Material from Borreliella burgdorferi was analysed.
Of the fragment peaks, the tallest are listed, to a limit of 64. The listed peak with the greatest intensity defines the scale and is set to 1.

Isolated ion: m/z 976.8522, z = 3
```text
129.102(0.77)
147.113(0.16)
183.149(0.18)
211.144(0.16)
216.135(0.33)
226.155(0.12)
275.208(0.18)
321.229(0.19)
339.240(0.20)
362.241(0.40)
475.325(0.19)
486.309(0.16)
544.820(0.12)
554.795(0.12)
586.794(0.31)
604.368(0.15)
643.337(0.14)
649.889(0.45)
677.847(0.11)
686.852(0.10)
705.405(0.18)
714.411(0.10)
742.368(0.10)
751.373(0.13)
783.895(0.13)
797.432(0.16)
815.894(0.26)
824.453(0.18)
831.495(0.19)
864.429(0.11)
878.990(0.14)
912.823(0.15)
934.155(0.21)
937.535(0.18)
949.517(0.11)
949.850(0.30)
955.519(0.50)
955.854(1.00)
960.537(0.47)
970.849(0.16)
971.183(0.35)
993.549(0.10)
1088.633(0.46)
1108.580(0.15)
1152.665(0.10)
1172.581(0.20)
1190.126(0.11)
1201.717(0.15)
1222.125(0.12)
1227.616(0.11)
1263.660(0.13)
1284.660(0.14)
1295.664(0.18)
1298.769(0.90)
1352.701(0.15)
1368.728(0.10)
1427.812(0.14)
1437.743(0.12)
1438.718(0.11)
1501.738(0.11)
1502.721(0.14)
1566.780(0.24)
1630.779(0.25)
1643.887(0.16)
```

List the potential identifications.
KPLFSSHM[+15.9949]LDLSEEPIKENIEISKK
How sure: very strong, 99%
Could also be: -

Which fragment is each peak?
129.102 [y1-H2O+], 147.113 [y1+], 183.149 [PL-CO internal], 211.144 [PL internal], 216.135 [SK internal], 226.155 [b2+], 275.208 [y2+], 321.229 [b3-H2O+], 339.240 [b3+], 362.241 [y3+], 475.325 [y4+], 486.309 [b4+], 544.820 [y9++], 586.794 [b10++], 604.368 [y5+], 643.337 [b11++], 649.889 [y11++], 677.847 [b12-H2O++], 686.852 [b12++], 705.405 [y12-H2O++], 714.411 [y12++], 742.368 [b13-H2O++], 751.373 [b13++], 797.432 [b7+], 815.894 [b14++], 831.495 [y7+], 878.990 [y15++], 934.155 [y24+++], 955.519 [prec-CH4SO+++], 955.854 [prec-CH4SO+++ iso1], 960.537 [y8+], 970.849 [prec-H2O+++], 971.183 [prec-NH3+++], 993.549 [b9-CH4SO+], 1088.633 [y9+], 1108.580 [b10-CH4SO+], 1172.581 [b10+], 1190.126 [y21-CH4SO++], 1201.717 [y10+], 1222.125 [y21++], 1227.616 [b21++], 1263.660 [y22-CH4SO++], 1295.664 [y22++], 1298.769 [y11+], 1427.812 [y12+], 1437.743 [b13-CH4SO+], 1501.738 [b13+], 1502.721 [b13+ iso1], 1566.780 [b14-CH4SO+], 1630.779 [b14+], 1643.887 [y14+]